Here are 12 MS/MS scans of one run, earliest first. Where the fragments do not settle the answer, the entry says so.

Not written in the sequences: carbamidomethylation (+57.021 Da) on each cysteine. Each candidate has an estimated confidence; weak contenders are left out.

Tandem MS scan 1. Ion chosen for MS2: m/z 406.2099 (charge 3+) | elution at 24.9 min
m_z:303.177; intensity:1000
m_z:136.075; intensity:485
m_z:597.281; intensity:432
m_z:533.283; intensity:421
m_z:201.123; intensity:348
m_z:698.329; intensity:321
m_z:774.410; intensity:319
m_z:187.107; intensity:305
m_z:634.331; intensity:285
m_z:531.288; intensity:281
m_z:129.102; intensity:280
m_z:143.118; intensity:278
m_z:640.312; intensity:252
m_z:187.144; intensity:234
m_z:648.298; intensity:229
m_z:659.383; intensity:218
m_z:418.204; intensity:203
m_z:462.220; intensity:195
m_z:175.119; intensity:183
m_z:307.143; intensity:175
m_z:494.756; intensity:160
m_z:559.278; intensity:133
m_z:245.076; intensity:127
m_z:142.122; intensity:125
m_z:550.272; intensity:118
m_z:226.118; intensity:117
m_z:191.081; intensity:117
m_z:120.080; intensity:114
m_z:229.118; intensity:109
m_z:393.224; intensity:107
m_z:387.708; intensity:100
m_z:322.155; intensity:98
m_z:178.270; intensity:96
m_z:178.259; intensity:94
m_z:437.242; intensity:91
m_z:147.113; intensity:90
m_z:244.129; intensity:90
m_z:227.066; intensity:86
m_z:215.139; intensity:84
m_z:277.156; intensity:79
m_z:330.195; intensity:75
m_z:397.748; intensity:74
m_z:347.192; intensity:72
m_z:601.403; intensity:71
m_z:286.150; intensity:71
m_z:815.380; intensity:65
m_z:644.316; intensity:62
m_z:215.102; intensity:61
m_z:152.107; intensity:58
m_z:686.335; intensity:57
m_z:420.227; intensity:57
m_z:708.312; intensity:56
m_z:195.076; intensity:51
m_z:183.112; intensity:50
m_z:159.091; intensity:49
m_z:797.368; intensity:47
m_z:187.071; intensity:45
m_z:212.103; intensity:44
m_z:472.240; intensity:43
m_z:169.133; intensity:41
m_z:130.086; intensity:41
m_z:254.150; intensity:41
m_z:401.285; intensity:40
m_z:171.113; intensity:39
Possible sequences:
* VEDVDKLDQR (firm, 99%)
Modified residues: none
Elemental formula: C50H85N15O20
Theoretical neutral mass: 1215.6095 Da
Cleavages seen: 9 of 9
Fragment matches: y1 175.119 | a2 201.123 | b2 229.118 | y2-NH3 286.150 | y2 303.177 | y5^2 330.195 | y6^2 387.708 | y3 418.204 | y7^2 437.242 | int DKLD 472.240 | y8^2 494.756 | y4 531.288 | y9-H2O^2 550.272 | y9^2 559.278 | y5 659.383 | b6 686.335 | y6 774.410

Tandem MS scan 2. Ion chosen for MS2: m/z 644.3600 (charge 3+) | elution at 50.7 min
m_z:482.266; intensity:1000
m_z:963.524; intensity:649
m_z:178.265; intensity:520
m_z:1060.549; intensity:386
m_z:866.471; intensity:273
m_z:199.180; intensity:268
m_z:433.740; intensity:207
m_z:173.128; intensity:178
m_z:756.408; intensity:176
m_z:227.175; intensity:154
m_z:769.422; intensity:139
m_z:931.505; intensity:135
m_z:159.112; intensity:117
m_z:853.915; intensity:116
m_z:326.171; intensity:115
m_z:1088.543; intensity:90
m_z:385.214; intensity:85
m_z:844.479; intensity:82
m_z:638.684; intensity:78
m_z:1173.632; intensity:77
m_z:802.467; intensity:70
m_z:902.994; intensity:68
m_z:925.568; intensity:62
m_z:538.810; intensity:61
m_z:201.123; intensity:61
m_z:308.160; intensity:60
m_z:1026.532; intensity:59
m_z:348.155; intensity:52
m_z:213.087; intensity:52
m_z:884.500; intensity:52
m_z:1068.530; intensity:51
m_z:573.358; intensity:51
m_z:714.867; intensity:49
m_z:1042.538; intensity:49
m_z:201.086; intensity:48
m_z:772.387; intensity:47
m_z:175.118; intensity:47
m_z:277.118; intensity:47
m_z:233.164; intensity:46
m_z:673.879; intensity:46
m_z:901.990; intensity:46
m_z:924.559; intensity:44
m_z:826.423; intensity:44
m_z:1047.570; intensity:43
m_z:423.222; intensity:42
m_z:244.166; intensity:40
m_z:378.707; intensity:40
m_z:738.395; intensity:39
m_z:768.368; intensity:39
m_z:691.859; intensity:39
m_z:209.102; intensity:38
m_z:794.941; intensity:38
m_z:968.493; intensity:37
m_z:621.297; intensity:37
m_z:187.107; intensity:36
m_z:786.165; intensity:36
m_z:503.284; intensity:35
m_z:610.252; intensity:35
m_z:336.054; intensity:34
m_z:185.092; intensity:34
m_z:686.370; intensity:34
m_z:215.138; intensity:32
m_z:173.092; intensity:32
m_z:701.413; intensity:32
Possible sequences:
* KDVLETFTIKPCPAAIK (good, 90%)
Modified residues: only the fixed ones
Elemental formula: C88H147N21O25S
Theoretical neutral mass: 1930.0598 Da
Cleavages seen: 8 of 16
Fragment matches: b3-NH3 326.171 | y7^2 378.707 | p-NH3^3 638.684 | y12^2 673.879 | b6 686.370 | y13^2 738.395 | y7 756.408 | y14^2 794.941 | y15^2 844.479 | y8 884.500 | y16^2 901.990 | b9 1047.570
Probable co-eluting peptide: LLEETQAELLK, charge 2, m/z 643.86; its peaks: b2 227.175 | y5 573.358 | y6 701.413 | y7 802.467 | y8 931.505 | y9 1060.549 | y10 1173.632

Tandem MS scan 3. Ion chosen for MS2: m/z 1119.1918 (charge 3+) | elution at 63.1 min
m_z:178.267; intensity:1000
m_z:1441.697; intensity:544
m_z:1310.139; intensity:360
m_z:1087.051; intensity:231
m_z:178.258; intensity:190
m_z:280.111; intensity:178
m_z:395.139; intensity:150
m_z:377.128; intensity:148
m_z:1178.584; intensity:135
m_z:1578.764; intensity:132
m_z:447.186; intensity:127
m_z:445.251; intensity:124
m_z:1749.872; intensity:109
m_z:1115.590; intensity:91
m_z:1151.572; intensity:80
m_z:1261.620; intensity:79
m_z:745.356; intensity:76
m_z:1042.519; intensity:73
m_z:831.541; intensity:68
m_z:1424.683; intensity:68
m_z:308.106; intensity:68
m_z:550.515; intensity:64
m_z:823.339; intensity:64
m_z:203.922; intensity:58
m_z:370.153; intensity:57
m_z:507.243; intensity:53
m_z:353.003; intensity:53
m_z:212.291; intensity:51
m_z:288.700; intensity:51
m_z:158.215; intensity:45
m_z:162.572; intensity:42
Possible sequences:
* CFSIDNPGYEPEVVAVHPGGDTVAVGGADGNVR (good, 90%)
Modified residues: only the fixed ones
Elemental formula: C144H219N41O50S
Theoretical neutral mass: 3354.5575 Da
Cleavages seen: 12 of 32
Fragment matches: a2 280.111 | b2 308.106 | b3-H2O 377.128 | b3 395.139 | y4 445.251 | int PGYE 447.186 | y8 745.356 | y23^2 1087.051 | y12 1115.590 | y24^2 1151.572 | y26^2 1261.620 | y27^2 1310.139 | y29^2 1424.683 | y16 1441.697 | y17 1578.764

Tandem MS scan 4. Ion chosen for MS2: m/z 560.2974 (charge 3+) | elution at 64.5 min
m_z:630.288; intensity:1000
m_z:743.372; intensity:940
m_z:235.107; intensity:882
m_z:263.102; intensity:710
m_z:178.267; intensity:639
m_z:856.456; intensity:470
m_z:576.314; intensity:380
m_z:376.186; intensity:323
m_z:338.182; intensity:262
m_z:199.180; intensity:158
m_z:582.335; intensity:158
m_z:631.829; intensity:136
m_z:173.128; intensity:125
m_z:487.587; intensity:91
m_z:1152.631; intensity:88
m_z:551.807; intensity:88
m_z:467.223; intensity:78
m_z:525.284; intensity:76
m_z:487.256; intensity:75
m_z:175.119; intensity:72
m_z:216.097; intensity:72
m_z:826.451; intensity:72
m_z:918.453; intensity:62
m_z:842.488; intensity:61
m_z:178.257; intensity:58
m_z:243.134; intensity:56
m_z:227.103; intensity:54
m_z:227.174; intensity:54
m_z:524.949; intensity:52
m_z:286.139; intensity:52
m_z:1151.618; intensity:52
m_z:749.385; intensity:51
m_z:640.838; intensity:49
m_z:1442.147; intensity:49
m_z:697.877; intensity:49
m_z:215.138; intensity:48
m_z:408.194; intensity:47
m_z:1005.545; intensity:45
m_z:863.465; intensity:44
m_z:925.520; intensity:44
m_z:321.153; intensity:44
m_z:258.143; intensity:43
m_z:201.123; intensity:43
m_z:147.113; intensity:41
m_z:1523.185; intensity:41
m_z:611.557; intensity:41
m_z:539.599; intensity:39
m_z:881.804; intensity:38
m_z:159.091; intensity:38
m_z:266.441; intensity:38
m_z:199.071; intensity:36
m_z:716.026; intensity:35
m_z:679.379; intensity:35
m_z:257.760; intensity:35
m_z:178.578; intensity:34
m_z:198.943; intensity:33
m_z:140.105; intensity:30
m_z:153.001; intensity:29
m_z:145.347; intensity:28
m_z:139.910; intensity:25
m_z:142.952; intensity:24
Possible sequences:
* DGLLEPEVFHLNPAK (good, 90%)
Modified residues: none
Elemental formula: C77H119N19O23
Theoretical neutral mass: 1677.8726 Da
Cleavages seen: 7 of 14
Fragment matches: y1 147.113 | y2-NH3 201.123 | a3 258.143 | b3 286.139 | y10^2 576.314 | y11-H2O^2 631.829 | y11^2 640.838 | y6 679.379 | y7 826.451 | y8 925.520 | y10 1151.618
Probable co-eluting peptide: DFLIYEYR, charge 2, m/z 559.78; its peaks: y1 175.119 | b2 263.102 | y2 338.182 | b3 376.186 | y3 467.223 | y4 630.288 | y5 743.372 | y6 856.456

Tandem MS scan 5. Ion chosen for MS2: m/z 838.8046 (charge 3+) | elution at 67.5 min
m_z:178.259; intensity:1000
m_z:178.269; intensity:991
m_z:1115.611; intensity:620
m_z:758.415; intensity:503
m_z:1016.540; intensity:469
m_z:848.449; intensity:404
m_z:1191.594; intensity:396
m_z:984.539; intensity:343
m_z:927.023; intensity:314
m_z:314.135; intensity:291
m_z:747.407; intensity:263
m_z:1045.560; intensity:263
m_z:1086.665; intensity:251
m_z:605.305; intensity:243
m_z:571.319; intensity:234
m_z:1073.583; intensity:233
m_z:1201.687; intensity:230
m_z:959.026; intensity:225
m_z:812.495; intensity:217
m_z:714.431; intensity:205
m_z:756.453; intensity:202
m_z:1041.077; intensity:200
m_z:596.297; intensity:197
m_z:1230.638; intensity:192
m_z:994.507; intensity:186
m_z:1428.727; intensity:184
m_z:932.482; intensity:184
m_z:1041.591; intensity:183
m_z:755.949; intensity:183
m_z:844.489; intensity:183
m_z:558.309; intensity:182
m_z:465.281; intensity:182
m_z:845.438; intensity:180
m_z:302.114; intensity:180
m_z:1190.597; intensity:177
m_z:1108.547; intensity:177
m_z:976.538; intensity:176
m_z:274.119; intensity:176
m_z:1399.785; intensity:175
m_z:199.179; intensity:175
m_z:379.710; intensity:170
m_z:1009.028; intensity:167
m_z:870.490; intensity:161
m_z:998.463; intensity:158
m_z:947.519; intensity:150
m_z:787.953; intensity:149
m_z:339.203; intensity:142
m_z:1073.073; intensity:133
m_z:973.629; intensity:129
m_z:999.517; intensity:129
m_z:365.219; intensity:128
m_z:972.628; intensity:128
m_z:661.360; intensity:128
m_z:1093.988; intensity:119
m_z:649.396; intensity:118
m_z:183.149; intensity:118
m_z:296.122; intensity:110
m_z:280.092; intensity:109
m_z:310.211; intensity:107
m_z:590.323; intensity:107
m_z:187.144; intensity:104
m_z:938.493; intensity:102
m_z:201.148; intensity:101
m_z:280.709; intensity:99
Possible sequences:
* GAPLVKPLPVNPTDPAVTGPDIFAK (good, 90%)
Modified residues: none
Elemental formula: C117H188N28O33
Theoretical neutral mass: 2513.3894 Da
Cleavages seen: 9 of 24
Fragment matches: b4 339.203 | y3 365.219 | y11^2 558.309 | y7 747.407 | y8 848.449 | y9 947.519 | b10 972.628 | b10 M+1 973.629 | b11 1086.665 | y11 1115.611 | y12 1230.638 | b14 1399.785 | y14 1428.727

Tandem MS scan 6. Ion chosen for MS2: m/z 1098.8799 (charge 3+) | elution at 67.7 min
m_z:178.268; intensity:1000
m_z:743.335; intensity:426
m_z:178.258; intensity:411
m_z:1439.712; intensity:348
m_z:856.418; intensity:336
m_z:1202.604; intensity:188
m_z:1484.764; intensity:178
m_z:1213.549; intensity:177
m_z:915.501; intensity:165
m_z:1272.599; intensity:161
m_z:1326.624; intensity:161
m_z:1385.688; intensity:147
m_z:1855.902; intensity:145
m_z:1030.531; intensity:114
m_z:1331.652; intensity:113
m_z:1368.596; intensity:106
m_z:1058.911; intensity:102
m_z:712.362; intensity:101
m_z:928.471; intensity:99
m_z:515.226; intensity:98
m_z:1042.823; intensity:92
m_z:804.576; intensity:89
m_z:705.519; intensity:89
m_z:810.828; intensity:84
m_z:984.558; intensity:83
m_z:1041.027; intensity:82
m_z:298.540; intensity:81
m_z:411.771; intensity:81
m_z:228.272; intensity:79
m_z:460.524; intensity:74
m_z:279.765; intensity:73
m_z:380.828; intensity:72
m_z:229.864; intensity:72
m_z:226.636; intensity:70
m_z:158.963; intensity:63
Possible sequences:
* LPHNATTGYEELLPEGGLAEATDGSGALQGGLR (tentative, 60%)
Fragment matches: y10 915.501 | y20^2 928.471 | y11 1030.531 | y13 1202.604 | b11 1213.549 | b12 1326.624 | y14 1331.652 | y15-NH3 1385.688 | b13 1439.712 | y20 1855.902

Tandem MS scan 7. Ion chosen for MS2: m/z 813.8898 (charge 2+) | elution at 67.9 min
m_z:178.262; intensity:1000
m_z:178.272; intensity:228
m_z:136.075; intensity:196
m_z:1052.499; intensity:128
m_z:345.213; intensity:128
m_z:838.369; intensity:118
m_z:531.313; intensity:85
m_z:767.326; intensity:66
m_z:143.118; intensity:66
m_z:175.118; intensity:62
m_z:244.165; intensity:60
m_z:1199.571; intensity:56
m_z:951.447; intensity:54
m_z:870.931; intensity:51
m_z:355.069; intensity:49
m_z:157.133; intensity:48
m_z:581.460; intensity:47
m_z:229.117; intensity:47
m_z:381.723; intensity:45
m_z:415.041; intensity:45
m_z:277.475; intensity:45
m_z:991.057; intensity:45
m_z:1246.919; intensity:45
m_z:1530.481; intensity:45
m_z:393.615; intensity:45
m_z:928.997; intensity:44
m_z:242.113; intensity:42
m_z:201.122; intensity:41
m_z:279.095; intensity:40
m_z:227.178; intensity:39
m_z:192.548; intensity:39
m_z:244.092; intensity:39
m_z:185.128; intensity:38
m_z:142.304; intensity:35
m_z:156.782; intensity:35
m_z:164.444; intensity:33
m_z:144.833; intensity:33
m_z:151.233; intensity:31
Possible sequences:
* ALDQFTLASFGEGDR (firm, 99%)
Modified residues: none
Elemental formula: C71H107N19O25
Theoretical neutral mass: 1625.7686 Da
Cleavages seen: 7 of 14
Fragment matches: a2 157.133 | y1 175.118 | b2 185.128 | y7 767.326 | y8 838.369 | y9 951.447 | y10 1052.499 | y11 1199.571

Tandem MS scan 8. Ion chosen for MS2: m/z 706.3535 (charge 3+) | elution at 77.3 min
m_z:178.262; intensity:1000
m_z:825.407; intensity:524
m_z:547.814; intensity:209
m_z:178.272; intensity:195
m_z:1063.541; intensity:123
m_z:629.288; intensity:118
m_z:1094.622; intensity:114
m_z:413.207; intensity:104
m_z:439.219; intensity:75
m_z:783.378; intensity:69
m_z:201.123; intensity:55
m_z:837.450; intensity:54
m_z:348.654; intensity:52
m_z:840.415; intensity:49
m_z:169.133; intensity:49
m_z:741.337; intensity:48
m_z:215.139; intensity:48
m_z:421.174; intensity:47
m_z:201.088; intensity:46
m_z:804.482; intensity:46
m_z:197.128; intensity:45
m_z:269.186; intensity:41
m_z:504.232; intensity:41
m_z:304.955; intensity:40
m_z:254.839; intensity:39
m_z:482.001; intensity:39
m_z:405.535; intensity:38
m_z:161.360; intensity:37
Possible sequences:
* (-17.03)-QLVDIREPETQPVCFFR (good, 90%)
Modified residues: cyclisation to pyroglutamate on the N-terminus
Elemental formula: C95H145N25O28S
Theoretical neutral mass: 2116.0412 Da
Cleavages seen: 6 of 16
Fragment matches: a2 197.128 | y6^2 413.207 | b4 439.219 | y4 629.288 | y12^2 783.378 | y6 825.407 | b7 837.450 | b9 1063.541

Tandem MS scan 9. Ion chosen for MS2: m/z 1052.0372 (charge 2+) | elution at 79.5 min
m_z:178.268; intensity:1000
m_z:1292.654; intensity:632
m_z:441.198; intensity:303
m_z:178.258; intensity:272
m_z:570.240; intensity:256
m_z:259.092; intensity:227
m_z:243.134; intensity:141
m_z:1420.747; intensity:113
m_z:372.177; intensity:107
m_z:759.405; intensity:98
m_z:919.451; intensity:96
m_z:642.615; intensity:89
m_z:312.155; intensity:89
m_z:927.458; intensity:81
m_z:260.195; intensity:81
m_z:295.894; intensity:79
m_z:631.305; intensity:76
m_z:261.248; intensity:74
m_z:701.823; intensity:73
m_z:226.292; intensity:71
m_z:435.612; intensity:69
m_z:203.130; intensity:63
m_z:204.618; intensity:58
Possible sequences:
* (-17.03)-QSLEELKPIYEQICEIK (good, 90%)
Modified residues: cyclisation to pyroglutamate on the N-terminus
Elemental formula: C94H151N21O31S
Theoretical neutral mass: 2102.0606 Da
Cleavages seen: 7 of 16
Fragment matches: y2 260.195 | b3 312.155 | int LEE 372.177 | b4 441.198 | b5 570.240 | int PIYEQ 631.305 | y7 919.451 | y10 1292.654 | y11 1420.747

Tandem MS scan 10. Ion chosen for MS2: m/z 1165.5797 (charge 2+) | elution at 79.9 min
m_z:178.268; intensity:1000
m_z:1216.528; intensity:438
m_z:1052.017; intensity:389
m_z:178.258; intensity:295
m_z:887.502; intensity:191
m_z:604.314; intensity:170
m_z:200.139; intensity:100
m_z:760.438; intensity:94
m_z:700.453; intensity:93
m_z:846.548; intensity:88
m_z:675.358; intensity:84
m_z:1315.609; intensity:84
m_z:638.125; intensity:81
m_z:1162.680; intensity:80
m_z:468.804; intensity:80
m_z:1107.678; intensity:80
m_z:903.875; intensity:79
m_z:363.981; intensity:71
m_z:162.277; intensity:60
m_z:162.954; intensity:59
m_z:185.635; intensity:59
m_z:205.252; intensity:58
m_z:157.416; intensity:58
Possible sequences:
* NIPPYFVALVPQDEELDDQK (tentative, 60%)
Fragment matches: a2 200.139 | int PPYFV 604.314 | y18^2 1052.017 | y10 1216.528 | y11 1315.609

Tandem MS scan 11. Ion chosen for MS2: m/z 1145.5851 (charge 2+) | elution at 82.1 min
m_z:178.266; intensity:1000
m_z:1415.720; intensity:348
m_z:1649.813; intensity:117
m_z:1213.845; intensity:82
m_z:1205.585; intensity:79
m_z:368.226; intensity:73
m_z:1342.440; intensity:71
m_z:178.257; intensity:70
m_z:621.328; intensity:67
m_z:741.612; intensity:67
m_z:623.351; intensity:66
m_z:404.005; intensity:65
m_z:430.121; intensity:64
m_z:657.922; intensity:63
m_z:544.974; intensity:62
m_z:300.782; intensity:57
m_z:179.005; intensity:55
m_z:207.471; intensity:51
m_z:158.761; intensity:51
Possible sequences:
* VLGEEISFPLTGCLGQVVEDK (tentative, 60%)
Fragment matches: b6-H2O 623.351 | y11 1205.585 | y13 1415.720 | y15 1649.813

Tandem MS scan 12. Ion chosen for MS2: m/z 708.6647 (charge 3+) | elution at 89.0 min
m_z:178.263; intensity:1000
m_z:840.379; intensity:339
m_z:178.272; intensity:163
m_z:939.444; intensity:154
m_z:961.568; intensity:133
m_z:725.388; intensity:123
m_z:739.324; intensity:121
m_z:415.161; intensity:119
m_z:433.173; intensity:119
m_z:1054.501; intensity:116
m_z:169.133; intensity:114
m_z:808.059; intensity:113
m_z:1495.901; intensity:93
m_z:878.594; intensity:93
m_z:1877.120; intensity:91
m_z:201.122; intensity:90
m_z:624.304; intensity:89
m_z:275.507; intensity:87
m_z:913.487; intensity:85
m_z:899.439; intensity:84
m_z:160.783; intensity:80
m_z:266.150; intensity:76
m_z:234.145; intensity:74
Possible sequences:
* (-17.03)-QDSFPVSLEQAVTDSAMTSK (good, 90%)
Modified residues: cyclisation to pyroglutamate on the N-terminus
Elemental formula: C90H142N22O35S
Theoretical neutral mass: 2122.9729 Da
Cleavages seen: 5 of 19
Fragment matches: y2 234.145 | y6 624.304 | y7 739.324 | y8 840.379 | y9 939.444

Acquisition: Experimental condition: organism: Papio (baboon). enzyme=trypsin. Acquired on Orbitrap Fusion Lumos with HCD.